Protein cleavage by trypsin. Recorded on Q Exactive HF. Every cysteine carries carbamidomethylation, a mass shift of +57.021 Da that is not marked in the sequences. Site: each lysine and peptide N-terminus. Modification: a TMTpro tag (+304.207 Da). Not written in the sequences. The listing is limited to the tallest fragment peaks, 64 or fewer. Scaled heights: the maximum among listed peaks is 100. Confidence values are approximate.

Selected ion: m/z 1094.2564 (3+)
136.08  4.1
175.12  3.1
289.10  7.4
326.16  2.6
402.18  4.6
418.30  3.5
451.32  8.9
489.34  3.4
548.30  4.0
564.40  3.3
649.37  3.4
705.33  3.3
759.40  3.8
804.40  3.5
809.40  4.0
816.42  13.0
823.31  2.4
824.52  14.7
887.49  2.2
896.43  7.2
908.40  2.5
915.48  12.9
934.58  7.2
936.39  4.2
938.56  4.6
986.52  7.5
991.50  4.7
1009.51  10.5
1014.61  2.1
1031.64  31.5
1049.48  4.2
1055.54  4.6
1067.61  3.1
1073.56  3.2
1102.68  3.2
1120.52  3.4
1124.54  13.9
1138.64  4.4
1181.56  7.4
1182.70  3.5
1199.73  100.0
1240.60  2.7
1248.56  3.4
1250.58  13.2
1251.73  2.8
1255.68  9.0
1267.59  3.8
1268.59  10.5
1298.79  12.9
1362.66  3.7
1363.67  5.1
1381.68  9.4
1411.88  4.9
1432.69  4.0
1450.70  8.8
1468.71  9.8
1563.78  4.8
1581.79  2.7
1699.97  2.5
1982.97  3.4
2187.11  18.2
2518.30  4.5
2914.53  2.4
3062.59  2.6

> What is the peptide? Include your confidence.
LACCSLDGSISLCQLVPAPPTVLHVLR 99%

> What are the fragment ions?
y1+	175.12
y8+	934.58
y9+	1031.64
y10+	1102.68
y11+	1199.73
y12+	1298.79
y13+	1411.88
y15+	1699.97
b1+	418.30
b2+	489.34
b3+	649.37
b4+	809.40
b5+	896.43
b6+	1009.51
b7+	1124.54
b8+	1181.56
b9+	1268.59
b10+	1381.68
b11+	1468.71
b12+	1581.79
b15+	1982.97
y9-NH3+	1014.61
y11-NH3+	1182.70
b6-H2O+	991.50
b9-H2O+	1250.58
b10-H2O+	1363.67
b11-H2O+	1450.70
b12-H2O+	1563.78
a9+	1240.60
int. CQ	289.10
int. LCQ	402.18

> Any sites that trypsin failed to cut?
Zero missed sites.

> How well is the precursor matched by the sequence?
The expected m/z is 1094.2562, making the error +0.2 ppm.